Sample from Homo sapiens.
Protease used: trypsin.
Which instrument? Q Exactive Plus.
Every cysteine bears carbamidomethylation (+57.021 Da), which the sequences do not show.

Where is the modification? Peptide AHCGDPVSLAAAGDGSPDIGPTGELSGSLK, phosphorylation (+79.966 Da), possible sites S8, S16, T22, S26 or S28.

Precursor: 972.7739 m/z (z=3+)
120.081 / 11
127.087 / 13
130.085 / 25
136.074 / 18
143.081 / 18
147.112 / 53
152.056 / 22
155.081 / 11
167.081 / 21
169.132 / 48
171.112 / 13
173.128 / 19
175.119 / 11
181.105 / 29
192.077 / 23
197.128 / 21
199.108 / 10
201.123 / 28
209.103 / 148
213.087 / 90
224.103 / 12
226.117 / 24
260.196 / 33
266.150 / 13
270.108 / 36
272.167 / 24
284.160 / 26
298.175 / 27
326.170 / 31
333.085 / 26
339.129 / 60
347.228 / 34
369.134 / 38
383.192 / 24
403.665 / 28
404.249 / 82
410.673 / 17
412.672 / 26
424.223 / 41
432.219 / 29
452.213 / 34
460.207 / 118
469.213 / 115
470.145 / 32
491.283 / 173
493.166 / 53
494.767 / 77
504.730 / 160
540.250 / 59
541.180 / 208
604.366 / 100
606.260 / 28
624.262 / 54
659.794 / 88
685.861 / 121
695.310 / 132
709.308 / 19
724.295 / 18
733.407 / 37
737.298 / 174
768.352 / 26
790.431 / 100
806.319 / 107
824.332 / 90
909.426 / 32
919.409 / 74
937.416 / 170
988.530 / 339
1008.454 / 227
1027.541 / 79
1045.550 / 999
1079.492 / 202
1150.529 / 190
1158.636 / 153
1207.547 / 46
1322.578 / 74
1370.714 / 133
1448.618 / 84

The modified residue is S16: AHCGDPVSLAAAGDGS[Phospho]PDIGPTGELSGSLK. Localization to S16 is in line with y10+ at 988.530, y11+ at 1045.550 and y12+ at 1158.636; localization to T22 is not. The fragment evidence, b10+ at 1008.454, b11+ at 1079.492 and b12+ at 1150.529, agrees with S16 but not with S8. There is a fit between y5+ at 491.283, y10+ at 988.530 and y11+ at 1045.550 and S16, and none between y5+ at 491.283, y10+ at 988.530 and y11+ at 1045.550 and S26.

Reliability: 0.99
Peak assignments: 1045.550 y11+ | 988.530 y10+ | 1008.454 b10+ | 541.180 b5+ | 1079.492 b11+ | 1150.529 b12+ | 737.298 b7+ | 491.283 y5+ | 937.416 b9+ | 504.730 b10++ | 1158.636 y12+ | 209.103 b2+ | 1370.714 y14+ | 685.861 y14++ | 460.207 b9-H2O++ | 469.213 b9++ | 806.319 b8-H2O+ | 604.366 y6+ | 790.431 y8+ | 824.332 b8+ | 213.087 int(DP) | 1448.618 b16-H3PO4+ | 404.249 y4+ | 1027.541 y11-H2O+ | 494.767 y10++ | 1322.578 b14+ | 919.409 y19++ | 540.250 b11++ | 493.166 int(S[Phospho]PDI) | 147.112 y1+ | 169.132 int(PV-CO) | 1207.547 b13+ | 369.134 b3+ | 733.407 y7+ | 270.108 int(GDP) | 347.228 y3+ | 260.196 y2+ | 470.145 int(HCGD) | 909.426 a9+ | 326.170 int(PDI) | 201.123 int(SL) | 403.665 b8-H2O++ | 284.160 int(PVS) | 333.085 int(CGD) | 412.672 b8++ | 130.085 y1-NH3+ | 383.192 int(PDIG) | 197.128 int(PV) | 709.308 a7+ | 173.128 int(SL-CO) | 143.081 int(AA) | 266.150 int(PVS-H2O) | 127.087 int(GP-CO) | 171.112 int(IG) | 155.081 int(GP) | 199.108 int(PT)